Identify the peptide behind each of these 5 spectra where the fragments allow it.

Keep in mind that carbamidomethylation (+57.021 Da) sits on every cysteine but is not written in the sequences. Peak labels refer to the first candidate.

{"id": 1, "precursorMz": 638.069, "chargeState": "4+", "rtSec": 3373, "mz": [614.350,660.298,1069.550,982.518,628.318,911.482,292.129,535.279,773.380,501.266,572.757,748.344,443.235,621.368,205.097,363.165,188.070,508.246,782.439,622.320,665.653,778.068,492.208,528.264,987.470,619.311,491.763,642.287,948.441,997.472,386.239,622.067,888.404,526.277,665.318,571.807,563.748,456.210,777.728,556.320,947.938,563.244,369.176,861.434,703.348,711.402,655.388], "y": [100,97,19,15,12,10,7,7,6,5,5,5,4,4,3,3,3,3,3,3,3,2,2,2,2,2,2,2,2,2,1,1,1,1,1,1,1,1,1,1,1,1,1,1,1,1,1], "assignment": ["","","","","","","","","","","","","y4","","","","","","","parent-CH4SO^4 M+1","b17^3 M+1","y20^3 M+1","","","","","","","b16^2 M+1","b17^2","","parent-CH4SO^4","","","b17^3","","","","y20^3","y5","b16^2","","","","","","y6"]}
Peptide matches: {"M(+15.99)AAQDQPHERLVFPEEVLPRGN": "60%"}

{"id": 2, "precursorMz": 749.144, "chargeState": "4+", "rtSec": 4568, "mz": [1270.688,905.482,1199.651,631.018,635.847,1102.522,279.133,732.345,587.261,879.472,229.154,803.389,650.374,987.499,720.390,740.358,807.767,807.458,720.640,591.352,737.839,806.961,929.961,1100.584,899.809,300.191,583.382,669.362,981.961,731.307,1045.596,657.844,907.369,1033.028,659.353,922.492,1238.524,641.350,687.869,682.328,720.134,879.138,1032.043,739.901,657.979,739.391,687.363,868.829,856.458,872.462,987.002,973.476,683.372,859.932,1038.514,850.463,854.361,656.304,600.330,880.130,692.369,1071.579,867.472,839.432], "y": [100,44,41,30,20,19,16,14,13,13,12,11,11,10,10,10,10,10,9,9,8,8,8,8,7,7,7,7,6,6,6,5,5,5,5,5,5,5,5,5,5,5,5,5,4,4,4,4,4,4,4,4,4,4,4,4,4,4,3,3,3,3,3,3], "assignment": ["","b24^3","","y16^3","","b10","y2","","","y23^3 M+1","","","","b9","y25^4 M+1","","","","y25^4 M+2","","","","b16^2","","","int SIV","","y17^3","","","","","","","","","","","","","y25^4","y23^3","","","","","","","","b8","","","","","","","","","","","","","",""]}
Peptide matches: {"DLESKSIVDDLRPEFNITSKKAQVPY isolated at M+1": "60%"}

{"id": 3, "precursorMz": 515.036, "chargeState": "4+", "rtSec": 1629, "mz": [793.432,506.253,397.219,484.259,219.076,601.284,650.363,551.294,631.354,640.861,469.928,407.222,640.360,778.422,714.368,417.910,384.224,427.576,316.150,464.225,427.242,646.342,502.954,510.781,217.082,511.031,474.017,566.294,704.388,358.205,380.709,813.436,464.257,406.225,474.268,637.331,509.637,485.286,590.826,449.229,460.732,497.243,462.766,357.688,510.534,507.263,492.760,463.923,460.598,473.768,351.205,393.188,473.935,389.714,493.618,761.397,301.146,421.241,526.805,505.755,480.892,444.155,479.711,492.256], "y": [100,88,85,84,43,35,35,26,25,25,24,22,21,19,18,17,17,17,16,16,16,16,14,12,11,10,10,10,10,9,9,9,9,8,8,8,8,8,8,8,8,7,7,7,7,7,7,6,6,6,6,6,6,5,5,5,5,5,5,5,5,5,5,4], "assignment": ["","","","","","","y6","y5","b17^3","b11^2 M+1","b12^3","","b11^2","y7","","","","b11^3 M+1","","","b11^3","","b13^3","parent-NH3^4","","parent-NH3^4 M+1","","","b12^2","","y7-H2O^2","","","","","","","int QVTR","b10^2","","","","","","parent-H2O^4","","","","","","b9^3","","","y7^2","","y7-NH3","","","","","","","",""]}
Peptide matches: {"RAVPIRKDDEVQVTRGAF": "90%"}

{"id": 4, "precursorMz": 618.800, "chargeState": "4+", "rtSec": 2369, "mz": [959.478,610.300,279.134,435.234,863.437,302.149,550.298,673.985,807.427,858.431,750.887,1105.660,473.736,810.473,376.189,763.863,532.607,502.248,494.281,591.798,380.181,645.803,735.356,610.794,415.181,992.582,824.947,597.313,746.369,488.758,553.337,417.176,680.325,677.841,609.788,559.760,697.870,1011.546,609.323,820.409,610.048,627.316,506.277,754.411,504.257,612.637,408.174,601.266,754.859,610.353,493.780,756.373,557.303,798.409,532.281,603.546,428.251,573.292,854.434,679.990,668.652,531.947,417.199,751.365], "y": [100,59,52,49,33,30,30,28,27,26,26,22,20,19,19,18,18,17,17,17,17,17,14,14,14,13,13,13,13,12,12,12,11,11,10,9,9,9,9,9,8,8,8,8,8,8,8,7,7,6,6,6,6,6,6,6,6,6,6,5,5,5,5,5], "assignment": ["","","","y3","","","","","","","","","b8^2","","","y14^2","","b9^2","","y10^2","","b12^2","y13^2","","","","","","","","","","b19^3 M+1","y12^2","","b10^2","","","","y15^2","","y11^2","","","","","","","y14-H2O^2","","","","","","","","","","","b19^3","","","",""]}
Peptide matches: {"TTRPETM(+15.99)LGDTAVAVHPEDPRY": "90%"}

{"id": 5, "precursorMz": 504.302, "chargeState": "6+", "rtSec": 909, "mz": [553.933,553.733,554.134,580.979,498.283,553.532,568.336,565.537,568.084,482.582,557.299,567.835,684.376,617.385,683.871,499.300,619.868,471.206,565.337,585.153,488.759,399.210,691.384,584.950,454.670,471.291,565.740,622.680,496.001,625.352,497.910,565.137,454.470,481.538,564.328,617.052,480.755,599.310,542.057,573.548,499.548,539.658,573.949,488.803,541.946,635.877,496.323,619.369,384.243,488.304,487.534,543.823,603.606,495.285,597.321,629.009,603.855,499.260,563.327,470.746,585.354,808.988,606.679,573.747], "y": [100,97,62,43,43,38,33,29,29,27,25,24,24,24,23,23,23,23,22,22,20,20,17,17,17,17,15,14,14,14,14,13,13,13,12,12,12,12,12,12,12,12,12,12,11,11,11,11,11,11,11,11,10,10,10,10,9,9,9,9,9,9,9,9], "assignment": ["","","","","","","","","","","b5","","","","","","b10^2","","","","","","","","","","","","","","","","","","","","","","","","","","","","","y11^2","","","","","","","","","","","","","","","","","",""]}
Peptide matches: {"VVSDRIKQRRRREARLRAKLERASA": "30%"}

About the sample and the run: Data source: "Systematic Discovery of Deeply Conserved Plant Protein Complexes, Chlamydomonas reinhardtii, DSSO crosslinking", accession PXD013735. The sample was taken from Chlamydomonas reinhardtii. Protein cleavage by chymotrypsin. The mass spectrometer used was Orbitrap Fusion Lumos, with CID as the fragmentation method.